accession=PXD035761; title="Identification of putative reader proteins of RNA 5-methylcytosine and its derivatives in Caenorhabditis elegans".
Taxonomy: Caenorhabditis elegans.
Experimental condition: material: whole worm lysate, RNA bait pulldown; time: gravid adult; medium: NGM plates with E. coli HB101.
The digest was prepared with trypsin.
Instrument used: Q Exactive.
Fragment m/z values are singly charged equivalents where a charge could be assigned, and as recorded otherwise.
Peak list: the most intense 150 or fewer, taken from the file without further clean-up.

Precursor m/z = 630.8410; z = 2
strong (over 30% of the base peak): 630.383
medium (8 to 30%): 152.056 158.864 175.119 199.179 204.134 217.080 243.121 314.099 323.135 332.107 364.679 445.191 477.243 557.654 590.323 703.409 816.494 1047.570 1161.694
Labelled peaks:
y(1): 175.119
y(4): 477.243
y(5): 590.323
y(6): 703.409
y(7): 816.494
b(2): 217.080
b(3): 332.107
b(4): 445.191
b(3)-H2O: 314.099
Potential peptides:
1) DTDLLILTNSR (0.99)
Calculated mass: 1259.6721 Da; Matched intensity: 39%; Cleavages seen: 7 of 10; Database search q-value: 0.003; Protein: DUF4091 domain-containing protein (CELE_F31E8.5, Q19938); Species: Caenorhabditis elegans; Neutral mass: 1259.667 Da; Order not shown by the fragments: D1-T2, T8-S10